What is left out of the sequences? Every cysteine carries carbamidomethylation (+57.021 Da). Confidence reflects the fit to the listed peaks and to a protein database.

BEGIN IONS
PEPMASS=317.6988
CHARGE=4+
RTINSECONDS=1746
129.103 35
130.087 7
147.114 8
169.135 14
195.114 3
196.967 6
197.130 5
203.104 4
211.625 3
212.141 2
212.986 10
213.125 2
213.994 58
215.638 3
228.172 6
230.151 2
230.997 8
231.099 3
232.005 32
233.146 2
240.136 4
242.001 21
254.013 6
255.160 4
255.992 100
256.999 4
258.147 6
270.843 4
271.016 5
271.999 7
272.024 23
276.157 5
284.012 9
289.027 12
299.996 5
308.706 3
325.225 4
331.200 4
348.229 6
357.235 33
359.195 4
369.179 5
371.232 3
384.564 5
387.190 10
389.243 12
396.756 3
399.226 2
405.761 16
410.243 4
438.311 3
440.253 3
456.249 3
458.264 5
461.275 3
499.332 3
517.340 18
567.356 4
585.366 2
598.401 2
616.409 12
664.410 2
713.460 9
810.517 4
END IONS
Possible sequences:
1) VKTEPPVKLEK - very high
Mods: none | Monoisotopic mass: 1266.7547 Da | Order not shown by the fragments: V1-K2, T3-E4
What each peak is: 147.11 = y1, 276.16 = y2, 389.24 = y3, 517.34 = y4, 616.41 = y5, 308.71 = y5^2, 713.46 = y6, 357.24 = y6^2, 810.52 = y7, 405.76 = y7^2, 270.84 = y7^3, 228.17 = b2, 458.26 = b4, 129.10 = y1-H2O, 130.09 = y1-NH3, 258.15 = y2-H2O, 371.23 = y3-H2O, 499.33 = y4-H2O, 598.40 = y5-H2O, 348.23 = y6-H2O^2, 396.76 = y7-H2O^2, 461.28 = y8-H2O^2, 440.25 = b4-H2O, 325.23 = int PVK, 359.20 = int KTE, 438.31 = int PVKL, 456.25 = int KTEP, 567.36 = int PVKLE, 664.41 = int PPVKLE

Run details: The sample was prepared from Homo sapiens. Protein digestion was performed with trypsin. Fragmentation type: HCD.